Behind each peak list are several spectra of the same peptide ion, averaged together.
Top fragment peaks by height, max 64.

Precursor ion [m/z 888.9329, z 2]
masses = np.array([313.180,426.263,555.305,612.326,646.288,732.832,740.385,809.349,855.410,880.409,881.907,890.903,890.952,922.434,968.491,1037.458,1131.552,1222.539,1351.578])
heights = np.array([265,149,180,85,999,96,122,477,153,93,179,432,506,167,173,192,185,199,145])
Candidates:
  VNVIEGQDIYPMENR	very high, 99%
Modified residues: none | Molecular formula: C76H121N21O26S | Intensity explained: 77%
Peak assignments: y5 = 646.29, y6 = 809.35, b3 = 313.18, y10 = 1222.54, y8 = 1037.46, b10 = 1131.55, b5 = 555.31, b9 = 968.49, y7 = 922.43, b8 = 855.41, b4 = 426.26, y11 = 1351.58, b7 = 740.39, y12(2+) = 732.83, precursor-17(2+) = 880.41, b6 = 612.33

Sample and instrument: Species of origin: Zea mays. The spectra were recorded with CID fragmentation.